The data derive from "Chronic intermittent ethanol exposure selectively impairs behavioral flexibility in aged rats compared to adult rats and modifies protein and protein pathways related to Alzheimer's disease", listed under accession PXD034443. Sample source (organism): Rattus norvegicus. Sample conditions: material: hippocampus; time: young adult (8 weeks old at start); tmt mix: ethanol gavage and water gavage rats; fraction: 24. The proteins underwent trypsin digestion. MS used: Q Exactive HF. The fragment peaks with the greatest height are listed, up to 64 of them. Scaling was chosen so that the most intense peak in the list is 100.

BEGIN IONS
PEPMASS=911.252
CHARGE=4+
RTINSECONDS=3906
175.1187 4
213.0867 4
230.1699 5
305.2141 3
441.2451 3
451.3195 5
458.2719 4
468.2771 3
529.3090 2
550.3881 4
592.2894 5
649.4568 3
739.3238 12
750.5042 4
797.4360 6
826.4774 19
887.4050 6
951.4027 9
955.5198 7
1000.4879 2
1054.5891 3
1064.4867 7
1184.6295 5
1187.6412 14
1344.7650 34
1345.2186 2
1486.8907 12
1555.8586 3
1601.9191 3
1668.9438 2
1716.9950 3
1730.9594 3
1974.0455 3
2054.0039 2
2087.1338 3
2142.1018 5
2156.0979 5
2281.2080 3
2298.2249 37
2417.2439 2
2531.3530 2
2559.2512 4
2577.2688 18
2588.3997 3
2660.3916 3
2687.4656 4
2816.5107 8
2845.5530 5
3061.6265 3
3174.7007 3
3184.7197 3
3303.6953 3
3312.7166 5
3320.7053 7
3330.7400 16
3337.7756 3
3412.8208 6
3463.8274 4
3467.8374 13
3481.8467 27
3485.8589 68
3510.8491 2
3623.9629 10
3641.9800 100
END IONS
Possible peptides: {"[TMTpro]-YLTDK[TMTpro]DPNLNEEDK[TMTpro]VEPSLAP[Oxidation]GIR": "70%", "none of these": "30%"}
Interpreted peaks:
175.1187	y1
458.2719	y4
529.3090	y5
826.4774	y8
955.5198	y9
1054.5891	y10
1486.8907	y11
1601.9191	y12
1730.9594	y13
1974.0455	y15
2087.1338	y16
2298.2249	y18
2845.5530	y20
3061.6265	y22
3174.7007	y23
468.2771	b1
797.4360	b4
1344.7650	b6
1555.8586	b8
1668.9438	b9
2156.0979	b13
2588.3997	b14
2687.4656	b15
2816.5107	b16
3184.7197	b20
441.2451	y4-NH3
2281.2080	y18-NH3
3337.7756	b22-NH3
3641.9800	precursor
305.2141	intact tag